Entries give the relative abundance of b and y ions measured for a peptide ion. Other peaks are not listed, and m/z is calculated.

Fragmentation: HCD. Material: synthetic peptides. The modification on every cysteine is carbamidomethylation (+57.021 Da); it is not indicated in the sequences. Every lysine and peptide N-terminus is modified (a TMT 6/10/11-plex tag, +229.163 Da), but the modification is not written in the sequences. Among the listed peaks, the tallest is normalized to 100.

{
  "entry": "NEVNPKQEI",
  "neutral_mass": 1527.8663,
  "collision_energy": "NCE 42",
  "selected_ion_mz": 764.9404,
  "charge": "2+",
  "mz": [473.256, 686.367, 843.514, 572.324, 344.213, 570.843, 957.557, 699.393, 634.872, 746.461, 783.420, 1056.625, 1185.668, 132.102],
  "h": [100.0, 74.0, 58.0, 44.0, 43.0, 16.0, 16.0, 13.0, 12.0, 8.0, 6.0, 4.0, 3.0, 1.0],
  "label": ["b_2", "b_4", "y_5", "b_3", "b_1", "b_6^2", "y_6", "b_8^2", "b_7^2", "y_4", "b_5", "y_7", "y_8", "y_1"]
}

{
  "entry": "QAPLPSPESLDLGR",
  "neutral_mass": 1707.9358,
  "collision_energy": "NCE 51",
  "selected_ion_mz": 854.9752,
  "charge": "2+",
  "mz": [358.229, 345.224, 429.266, 175.119, 639.403, 232.140, 526.319, 660.367, 460.251, 573.336, 789.410, 823.488, 886.463],
  "h": [100.0, 47.0, 43.0, 42.0, 11.0, 10.0, 9.0, 4.0, 3.0, 1.0, 1.0, 1.0, 1.0],
  "label": ["b_1", "y_3", "b_2", "y_1", "b_4", "y_2", "b_3", "y_6", "y_4", "y_5", "y_7", "b_6", "y_8"]
}

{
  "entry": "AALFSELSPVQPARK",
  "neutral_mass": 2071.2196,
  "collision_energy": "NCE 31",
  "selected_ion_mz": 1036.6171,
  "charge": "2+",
  "mz": [1024.646, 1048.588, 485.328, 1111.678, 961.556, 700.467, 848.472, 372.244, 632.397, 1440.837, 1224.763, 1587.906, 301.207, 376.276, 1372.767, 719.429, 848.983, 886.517, 1353.805, 828.525, 1700.990, 1244.709, 1772.027, 612.885, 512.827, 850.998, 556.343, 1696.958, 532.377, 720.922, 794.456, 927.594],
  "h": [100.0, 90.0, 88.0, 79.0, 69.0, 67.0, 66.0, 63.0, 61.0, 56.0, 54.0, 52.0, 45.0, 39.0, 29.0, 25.0, 25.0, 24.0, 22.0, 18.0, 18.0, 17.0, 16.0, 13.0, 10.0, 9.0, 8.0, 8.0, 7.0, 7.0, 7.0, 4.0],
  "label": ["y_7", "b_8", "b_3", "y_8", "b_7", "y_4", "b_6", "b_2", "b_4", "y_11", "y_9", "y_12", "b_1", "y_1", "b_11", "b_5", "b_14^2", "y_14^2", "y_10", "y_5", "y_13", "b_10", "y_14", "y_9^2", "y_7^2", "y_13^2", "y_8^2", "b_14", "y_2", "y_11^2", "y_12^2", "y_6"]
}

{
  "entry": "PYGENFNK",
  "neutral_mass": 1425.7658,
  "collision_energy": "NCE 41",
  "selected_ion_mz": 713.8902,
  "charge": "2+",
  "mz": [376.276, 490.319, 676.350, 790.393, 637.387, 751.430, 547.308, 937.494, 1100.557, 880.473, 1051.505],
  "h": [100.0, 24.0, 19.0, 19.0, 17.0, 16.0, 15.0, 15.0, 5.0, 4.0, 4.0],
  "label": ["y_1", "y_2", "b_4", "b_5", "y_3", "y_4", "b_3", "y_6", "y_7", "y_5", "b_7"]
}